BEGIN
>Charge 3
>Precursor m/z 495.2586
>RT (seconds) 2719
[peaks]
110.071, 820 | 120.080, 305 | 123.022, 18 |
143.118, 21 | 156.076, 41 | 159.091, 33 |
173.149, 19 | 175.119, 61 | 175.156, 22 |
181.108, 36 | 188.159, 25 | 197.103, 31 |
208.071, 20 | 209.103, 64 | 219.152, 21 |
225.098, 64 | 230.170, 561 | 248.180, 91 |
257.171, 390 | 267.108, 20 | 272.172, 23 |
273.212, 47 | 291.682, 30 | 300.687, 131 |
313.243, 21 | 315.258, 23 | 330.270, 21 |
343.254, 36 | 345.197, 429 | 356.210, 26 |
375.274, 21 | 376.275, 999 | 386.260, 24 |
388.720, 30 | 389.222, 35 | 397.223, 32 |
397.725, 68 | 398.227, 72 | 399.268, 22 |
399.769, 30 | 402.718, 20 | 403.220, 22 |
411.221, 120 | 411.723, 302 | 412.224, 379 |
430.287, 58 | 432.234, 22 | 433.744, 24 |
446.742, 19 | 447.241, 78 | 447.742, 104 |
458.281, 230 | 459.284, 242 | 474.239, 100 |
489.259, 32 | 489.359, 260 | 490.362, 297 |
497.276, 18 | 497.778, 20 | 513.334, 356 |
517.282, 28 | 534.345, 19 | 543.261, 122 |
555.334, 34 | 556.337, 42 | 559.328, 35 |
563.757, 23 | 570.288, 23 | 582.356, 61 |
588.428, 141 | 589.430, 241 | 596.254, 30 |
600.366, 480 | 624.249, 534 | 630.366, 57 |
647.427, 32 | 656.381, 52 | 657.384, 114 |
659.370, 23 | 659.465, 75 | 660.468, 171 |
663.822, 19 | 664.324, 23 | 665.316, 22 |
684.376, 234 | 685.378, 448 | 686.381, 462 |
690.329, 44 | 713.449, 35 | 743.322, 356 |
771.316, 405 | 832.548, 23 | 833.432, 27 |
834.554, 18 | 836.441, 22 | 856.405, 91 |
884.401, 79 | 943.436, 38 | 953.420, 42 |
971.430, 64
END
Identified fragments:
* 110.071 = immonium H
* 120.080 = immonium F
* 230.170 = whole tag
* 257.171 = y(2) 2+
* 291.682 = y(3)-H2O 2+
* 300.687 = y(3) 2+
* 376.275 = y(1)
* 489.259 = precursor-H2O 3+
* 513.334 = y(2)
* 582.356 = y(3)-H2O
* 596.254 = a(3)
* 600.366 = y(3)
* 624.249 = b(3)
* 713.449 = y(4)
* 743.322 = a(4)
* 771.316 = b(4)
* 856.405 = a(5)
* 884.401 = b(5)
* 943.436 = a(6)
* 953.420 = b(6)-H2O
* 971.430 = b(6)
Proposed sequence: (+229.16)-NEC(+47.98)FLSHK(+229.16), 0.85
Elemental formula: C58[13C]8H104N14[15N]2O20S
Calculated monoisotopic mass: 1482.7543 Da
Protein: Albumin (ALB, P02769)
Position in protein: 123-130
Order taken from the database: N1-C3

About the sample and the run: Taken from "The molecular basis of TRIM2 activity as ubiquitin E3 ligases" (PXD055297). The study's record names Homo sapiens and Mus musculus. Sample conditions: method: TMT isobaric labelling, high pH reversed-phase fractionation, nanoLC-MS/MS DDA; fraction: fraction 11. Protease: trypsin. The method of fragmentation was HCD.